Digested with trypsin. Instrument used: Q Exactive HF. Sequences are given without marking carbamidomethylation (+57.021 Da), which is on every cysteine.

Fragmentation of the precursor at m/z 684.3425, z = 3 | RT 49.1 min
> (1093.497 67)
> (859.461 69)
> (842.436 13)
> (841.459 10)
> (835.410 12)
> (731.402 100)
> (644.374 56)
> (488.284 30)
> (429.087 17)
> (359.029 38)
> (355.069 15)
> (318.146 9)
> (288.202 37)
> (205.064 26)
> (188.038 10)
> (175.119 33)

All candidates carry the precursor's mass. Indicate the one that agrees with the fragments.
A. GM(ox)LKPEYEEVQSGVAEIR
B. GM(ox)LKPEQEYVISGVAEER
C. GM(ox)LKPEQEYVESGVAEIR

A, peptide GM(ox)LKPEYEEVQSGVAEIR.

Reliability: 99%
Peak labels:
731.402 y7
859.461 y8
1093.497 b9
644.374 y6
288.202 y2
175.119 y1
488.284 y4
205.064 b2
842.436 y8-NH3
835.410 b7
841.459 y8-H2O
318.146 b3